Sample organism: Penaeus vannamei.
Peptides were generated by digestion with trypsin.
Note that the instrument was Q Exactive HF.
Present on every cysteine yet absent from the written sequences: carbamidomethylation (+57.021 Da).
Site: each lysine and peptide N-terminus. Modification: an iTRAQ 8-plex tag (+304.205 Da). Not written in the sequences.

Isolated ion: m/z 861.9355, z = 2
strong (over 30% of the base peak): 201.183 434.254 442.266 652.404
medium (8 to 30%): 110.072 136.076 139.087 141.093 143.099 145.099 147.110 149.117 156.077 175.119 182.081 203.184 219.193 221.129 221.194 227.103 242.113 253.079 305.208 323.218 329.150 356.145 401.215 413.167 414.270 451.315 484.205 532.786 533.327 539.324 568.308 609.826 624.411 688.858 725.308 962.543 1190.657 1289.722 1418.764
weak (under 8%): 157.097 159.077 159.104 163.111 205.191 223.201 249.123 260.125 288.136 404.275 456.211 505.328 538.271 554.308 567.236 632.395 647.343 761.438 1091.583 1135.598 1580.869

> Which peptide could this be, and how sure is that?
* HPIPEEGATGTFY (confidence 99%)

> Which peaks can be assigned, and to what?
110.072 imm H, 136.076 imm Y, 182.081 y1, 242.113 int(TGT-H2O), 260.125 int(TGT), 329.150 y2, 356.145 int(PEE), 413.167 int(PEEG), 414.270 a1, 442.266 b1, 484.205 int(PEEGA), 532.786 b7^2, 539.324 b2, 568.308 b8^2, 609.826 b9-H2O^2, 624.411 a3, 647.343 b10^2, 652.404 b3, 688.858 b11-H2O^2, 1135.598 b8

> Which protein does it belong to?
Peptidase M13 N-terminal domain-containing protein (C7M84_011757, A0A423T0G7), residues 364 to 376.